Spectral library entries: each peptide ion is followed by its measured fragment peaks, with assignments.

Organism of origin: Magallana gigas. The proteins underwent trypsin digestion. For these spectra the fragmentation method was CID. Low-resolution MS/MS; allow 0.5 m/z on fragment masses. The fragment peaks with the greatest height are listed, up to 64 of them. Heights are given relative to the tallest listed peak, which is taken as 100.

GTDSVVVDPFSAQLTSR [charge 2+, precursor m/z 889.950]
363.3[4] = y3
373.3[4]
407.3[3]
424.2[3]
425.3[4]
432.3[3] = a5
442.2[9] = b5-H2O
460.2[10] = b5
476.4[6] = y4
500.5[2]
523.2[8]
524.3[3]
541.2[18] = b6-H2O
542.2[3] = b6-H2O 13C
559.3[14] = b6
560.2[3] = b6 13C
604.3[6] = y5
612.4[4]
622.4[9]
623.4[3]
630.4[3] = a7
640.3[19] = b7-H2O
641.4[4]
658.3[18] = b7
659.4[3] = b7 13C
675.5[7] = y6
694.7[3]
753.0[7]
755.4[10] = b8-H2O
756.4[4] = b8-H2O 13C
762.5[8] = y7
763.4[3] = y7 13C
773.4[19] = b8
774.4[7] = b8 13C
775.6[2]
777.5[4]
819.4[4]
855.3[2]
857.9[3]
859.7[2]
867.6[4]
868.3[4]
871.7[14]
872.4[12]
873.5[3]
880.6[10]
909.5[3] = y8
1006.5[83] = y9
1007.5[32] = y9 13C
1017.5[5] = b10
1104.4[4]
1121.5[100] = y10
1122.5[39] = y10 13C
1175.5[4] = b12
1176.6[2] = b12 13C
1215.7[10]
1216.6[5]
1220.6[58] = y11
1221.6[30] = y11 13C
1303.6[5] = b13
1319.7[40] = y12
1320.6[20] = y12 13C
1416.7[3] = b14
1417.7[2] = b14 13C
Reliability: 99%

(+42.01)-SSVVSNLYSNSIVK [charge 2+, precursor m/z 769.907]
246.3[9] = y2
298.2[15] = b3-H2O
316.2[16] = b3
415.4[29] = b4
446.4[17] = y4
484.4[28]
502.4[12] = b5
512.3[20]
556.3[13]
560.4[27] = y5
567.2[10]
588.3[19] = a6
598.4[11] = b6-H2O
613.4[14]
617.5[13]
626.7[13]
627.5[13]
630.4[10] = y6-NH3
638.6[13]
647.5[62] = y6
682.5[24]
683.5[15]
710.6[13]
712.5[12] = b7-NH3
726.4[13]
729.5[91] = b7
730.5[12] = b7 13C
746.4[18]
747.7[21]
751.6[73]
752.5[77]
753.5[19]
760.8[87] = p-H2O^2
761.5[47]
793.5[23] = y7-NH3
810.5[100] = y7
811.5[18] = y7 13C
856.5[11]
866.5[11]
882.5[10]
892.5[48] = b8
893.5[25] = b8 13C
894.6[11]
923.6[18] = y8
953.5[15]
954.6[12]
964.6[20]
965.5[10]
979.6[19] = b9
1020.6[11] = y9-NH3
1026.6[11]
1037.6[33] = y9
1038.6[14] = y9 13C
1075.6[9] = b10-H2O
1107.6[24] = y10-NH3
1124.6[67] = y10
1125.6[26] = y10 13C
1180.5[16] = b11
1223.7[17] = y11
1275.7[15] = b12-H2O
1276.7[16] = b12-NH3
1375.8[12] = b13-NH3
1392.7[75] = b13
1393.7[49] = b13 13C
Reliability: 99%

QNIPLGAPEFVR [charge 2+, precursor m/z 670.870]
225.1[2]
226.1[2] = b2-NH3
243.1[4] = b2
311.3[3]
338.3[4] = b3-H2O
339.3[4] = b3-NH3
356.3[14] = b3
436.3[2] = b4-NH3
493.4[28] = y9^2
521.3[2]
533.4[2]
549.6[9]
566.4[2] = b5
570.5[12]
571.4[2]
578.5[5]
603.4[2]
606.4[7] = b6-NH3
607.3[2] = b6-NH3 13C
609.5[3]
623.4[2] = b6
627.3[3]
631.6[2]
633.1[5]
635.3[2]
638.5[3]
643.5[2]
647.4[24] = y5
648.4[6] = y5 13C
652.5[8]
653.4[8]
654.4[2]
658.1[2]
659.1[3]
660.1[2]
662.0[100] = p-H2O^2
663.0[4]
677.4[2]
694.5[4] = b7
698.1[2]
718.4[4] = y6
720.7[2]
739.8[2]
740.5[2]
775.5[14] = y7
776.5[3] = y7 13C
778.6[2]
804.6[3]
816.8[3]
817.6[3]
823.5[2]
824.5[2]
839.6[2]
848.2[12]
849.1[2]
882.2[4]
886.1[3]
888.5[2]
891.8[3]
892.6[4] = a9
913.6[3]
985.6[66] = y9
986.5[20] = y9 13C
1098.6[2] = y10
Reliability: 99%